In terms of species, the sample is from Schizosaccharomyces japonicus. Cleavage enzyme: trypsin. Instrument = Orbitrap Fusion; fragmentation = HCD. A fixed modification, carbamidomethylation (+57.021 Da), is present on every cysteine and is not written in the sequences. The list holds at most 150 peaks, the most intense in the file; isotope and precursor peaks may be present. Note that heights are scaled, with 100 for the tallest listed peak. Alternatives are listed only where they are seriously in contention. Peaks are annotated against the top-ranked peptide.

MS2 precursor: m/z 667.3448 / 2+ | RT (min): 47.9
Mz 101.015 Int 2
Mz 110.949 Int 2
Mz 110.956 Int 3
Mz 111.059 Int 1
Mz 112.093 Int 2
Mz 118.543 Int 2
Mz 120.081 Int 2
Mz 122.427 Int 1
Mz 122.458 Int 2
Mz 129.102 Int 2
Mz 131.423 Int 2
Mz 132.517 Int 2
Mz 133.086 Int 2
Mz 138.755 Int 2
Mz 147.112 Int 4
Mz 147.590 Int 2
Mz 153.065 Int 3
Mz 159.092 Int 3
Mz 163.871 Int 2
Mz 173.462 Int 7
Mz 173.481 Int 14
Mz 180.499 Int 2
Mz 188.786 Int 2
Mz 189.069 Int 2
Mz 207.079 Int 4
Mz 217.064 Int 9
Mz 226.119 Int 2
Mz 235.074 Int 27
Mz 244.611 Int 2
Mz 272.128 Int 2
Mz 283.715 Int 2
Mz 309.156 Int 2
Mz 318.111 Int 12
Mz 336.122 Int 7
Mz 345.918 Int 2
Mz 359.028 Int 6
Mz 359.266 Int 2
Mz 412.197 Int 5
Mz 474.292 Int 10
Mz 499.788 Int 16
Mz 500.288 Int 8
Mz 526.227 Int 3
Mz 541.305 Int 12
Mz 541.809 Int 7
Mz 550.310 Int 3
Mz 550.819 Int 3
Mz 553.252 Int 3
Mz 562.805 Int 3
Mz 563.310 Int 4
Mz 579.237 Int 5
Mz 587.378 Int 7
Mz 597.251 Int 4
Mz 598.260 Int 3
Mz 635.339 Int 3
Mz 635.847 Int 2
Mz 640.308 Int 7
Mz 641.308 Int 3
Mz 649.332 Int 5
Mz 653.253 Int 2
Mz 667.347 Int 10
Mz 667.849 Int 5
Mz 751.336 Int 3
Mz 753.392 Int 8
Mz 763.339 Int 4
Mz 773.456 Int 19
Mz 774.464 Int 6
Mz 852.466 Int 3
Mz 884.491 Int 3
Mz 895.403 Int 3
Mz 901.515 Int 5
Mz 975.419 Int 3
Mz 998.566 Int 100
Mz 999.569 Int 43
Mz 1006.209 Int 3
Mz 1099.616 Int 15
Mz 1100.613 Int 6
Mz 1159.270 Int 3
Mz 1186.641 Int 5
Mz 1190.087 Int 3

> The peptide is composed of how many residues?
11 residues long.

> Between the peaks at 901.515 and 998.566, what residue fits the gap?
The spacing of 97.051 matches proline (P), whose residue mass is 97.053.

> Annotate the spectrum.
* 147.112 = y1 +K
* 359.266 = y3 +IV
* 474.292 = y4 +D
* 587.378 = y5 +I
* 773.456 = y6 +W
* 901.515 = y7 +Q
* 998.566 = y8 +P
* 499.788 = y8++
* 1099.616 = y9 +T
* 550.310 = y9++
* 1186.641 = y10 +S
* 235.074 = b2 +M(+15.99)S
* 336.122 = b3 +T
* 975.419 = b8
* 129.102 = y1-H2O
* 884.491 = y7-NH3
* 541.305 = y9-H2O++
* 217.064 = b2-H2O
* 318.111 = b3-H2O
* 207.079 = a2
* 667.347 = p++
* 226.119 = internal PQ
* 412.197 = internal PQW
* 640.308 = internal PQWID
* 753.392 = internal PQWIDI
* 159.092 = immonium W
* 500.288 = y8++ iso1
* 541.809 = y9-H2O++ iso1
* 641.308 = internal PQWID iso1
* 667.849 = p++ iso1
* 774.464 = y6 iso1
* 999.569 = y8 iso1
* 1100.613 = y9 iso1

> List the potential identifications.
1) M(+15.99)STPQWIDIVK	0.99

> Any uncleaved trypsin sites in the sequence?
None present.

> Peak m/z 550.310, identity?
That's y9++ at m/z 550.310, in other words the last 9 residues (TPQWIDIVK), charge 2+.

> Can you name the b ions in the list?
b2, b3 and b8.